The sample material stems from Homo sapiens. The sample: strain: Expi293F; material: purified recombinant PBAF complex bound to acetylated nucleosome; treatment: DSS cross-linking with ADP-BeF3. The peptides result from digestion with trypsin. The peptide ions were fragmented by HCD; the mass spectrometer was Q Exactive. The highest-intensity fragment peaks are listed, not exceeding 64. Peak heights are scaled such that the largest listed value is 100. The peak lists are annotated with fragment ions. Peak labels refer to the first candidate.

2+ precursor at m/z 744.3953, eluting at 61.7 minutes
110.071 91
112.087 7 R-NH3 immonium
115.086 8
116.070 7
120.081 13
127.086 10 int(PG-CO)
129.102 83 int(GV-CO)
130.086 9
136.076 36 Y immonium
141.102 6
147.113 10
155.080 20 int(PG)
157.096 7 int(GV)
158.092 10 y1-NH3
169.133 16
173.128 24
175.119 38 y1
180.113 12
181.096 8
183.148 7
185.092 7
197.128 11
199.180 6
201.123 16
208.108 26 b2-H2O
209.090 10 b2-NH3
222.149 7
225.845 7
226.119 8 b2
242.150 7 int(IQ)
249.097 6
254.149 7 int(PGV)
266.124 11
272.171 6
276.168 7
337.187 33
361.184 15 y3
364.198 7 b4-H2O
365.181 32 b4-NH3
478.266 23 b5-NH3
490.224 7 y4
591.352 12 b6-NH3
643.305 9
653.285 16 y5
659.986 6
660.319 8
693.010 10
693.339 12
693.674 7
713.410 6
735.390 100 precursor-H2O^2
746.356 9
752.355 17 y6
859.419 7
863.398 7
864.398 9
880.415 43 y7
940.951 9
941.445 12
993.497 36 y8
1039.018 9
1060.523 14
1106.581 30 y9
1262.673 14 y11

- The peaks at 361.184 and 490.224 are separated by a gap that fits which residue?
  The step is 129.040; glutamate (E) has residue mass 129.043 and matches it.

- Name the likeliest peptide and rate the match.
  QPGVLIQVYEGER (99%)

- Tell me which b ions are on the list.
  b2.

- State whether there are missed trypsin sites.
  The peptide contains none.

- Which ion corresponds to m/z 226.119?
  Ion b2 is the peak at m/z 226.119: the first 2 residues (QP), charge 1+.